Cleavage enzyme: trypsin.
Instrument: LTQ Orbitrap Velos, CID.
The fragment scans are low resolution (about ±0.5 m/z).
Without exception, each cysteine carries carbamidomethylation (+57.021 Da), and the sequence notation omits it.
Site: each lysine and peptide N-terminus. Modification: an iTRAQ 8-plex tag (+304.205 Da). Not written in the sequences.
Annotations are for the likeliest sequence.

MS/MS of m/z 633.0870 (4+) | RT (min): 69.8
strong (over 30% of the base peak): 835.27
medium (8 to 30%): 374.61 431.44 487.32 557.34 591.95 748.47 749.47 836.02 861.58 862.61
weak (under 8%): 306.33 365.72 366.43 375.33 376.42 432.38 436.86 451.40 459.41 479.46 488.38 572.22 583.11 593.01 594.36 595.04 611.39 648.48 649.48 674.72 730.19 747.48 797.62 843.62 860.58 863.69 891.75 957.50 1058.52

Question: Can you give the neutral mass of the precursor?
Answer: Neutral mass: 2528.319 Da; formula: (m/z − 1.00728) × 4.

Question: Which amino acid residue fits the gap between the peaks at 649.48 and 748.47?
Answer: The step is 98.99; valine (V) has residue mass 99.07 and matches it.

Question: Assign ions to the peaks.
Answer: 835.27 -> y11++, 748.47 -> b5, 861.58 -> b6, 591.95 -> y7++, 862.61 -> b6 13C, 431.44 -> b6++, 749.47 -> b5 13C, 730.19 -> y9++, 891.75 -> y12++, 479.46 -> y5++, 649.48 -> b4, 451.40 -> y1, 648.48 -> y8++, 674.72 -> b10++, 611.39 -> y2, 306.33 -> y2++, 957.50 -> y5

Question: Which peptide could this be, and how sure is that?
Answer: AGDTVIPLYIPQCGECK (99%)

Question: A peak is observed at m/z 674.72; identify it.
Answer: Assignment for m/z 674.72: b10++, i.e. the first 10 residues (AGDTVIPLYI), charge 2+.

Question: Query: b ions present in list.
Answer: b4, b5, b6 and b10.